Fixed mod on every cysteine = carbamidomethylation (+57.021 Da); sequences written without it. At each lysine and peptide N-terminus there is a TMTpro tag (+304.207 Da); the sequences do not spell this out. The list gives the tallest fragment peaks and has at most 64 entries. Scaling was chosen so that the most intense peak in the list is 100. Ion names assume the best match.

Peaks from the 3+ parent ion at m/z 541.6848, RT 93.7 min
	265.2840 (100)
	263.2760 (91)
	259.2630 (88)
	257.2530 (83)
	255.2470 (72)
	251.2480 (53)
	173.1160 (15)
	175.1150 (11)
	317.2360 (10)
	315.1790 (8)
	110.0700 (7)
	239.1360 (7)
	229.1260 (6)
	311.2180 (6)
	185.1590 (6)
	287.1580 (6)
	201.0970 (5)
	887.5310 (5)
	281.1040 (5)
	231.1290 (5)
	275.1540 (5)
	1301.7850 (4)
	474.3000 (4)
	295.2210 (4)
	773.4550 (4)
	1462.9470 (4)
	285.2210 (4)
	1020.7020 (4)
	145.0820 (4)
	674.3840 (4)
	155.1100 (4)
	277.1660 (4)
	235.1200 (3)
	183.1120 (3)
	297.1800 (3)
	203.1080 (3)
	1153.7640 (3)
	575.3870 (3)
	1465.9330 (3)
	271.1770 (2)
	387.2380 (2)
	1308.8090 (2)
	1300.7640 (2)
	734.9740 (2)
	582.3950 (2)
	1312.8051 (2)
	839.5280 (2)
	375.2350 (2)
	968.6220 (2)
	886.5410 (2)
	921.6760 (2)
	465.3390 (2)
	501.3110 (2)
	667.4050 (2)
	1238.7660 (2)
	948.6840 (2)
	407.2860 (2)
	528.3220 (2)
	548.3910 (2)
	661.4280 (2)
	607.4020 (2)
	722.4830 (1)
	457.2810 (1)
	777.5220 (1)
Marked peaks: 375.24 [y3 +SLR] | 474.30 [y4 +V] | 674.38 [y6 +AE] | 773.46 [y7 +V] | 886.54 [y8 +L] | 1020.70 [b4] | 575.39 [b5++ +E] | 271.18 [y2-NH3] | 457.28 [y4-NH3] | 921.68 [a3]
Peptide: KLVAEVSLR
P(correct): 90%
Lower-ranked matches: nothing close
Modifications: only the fixed ones | Molecular formula: C61[13C]14H133N15[15N]4O19 | Calculated mass: 1622.0376 Da | Intensity explained: 4% | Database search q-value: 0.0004 | Protein match: Protein-glutamine gamma-glutamyltransferase 2 (Tgm2, G3GXZ0) | Organism: Cricetulus griseus

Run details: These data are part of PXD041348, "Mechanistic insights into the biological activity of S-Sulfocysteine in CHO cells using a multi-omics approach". The sample comes from Cricetulus griseus. Sample details: run type: fraction series; strain: CHO-K1 GS; material: cells; extract: tryptic peptides, high pH reversed-phase fraction; fraction: fraction 4. Peptides were generated by digestion with trypsin. The mass spectrometer used for acquisition was timsTOF Pro.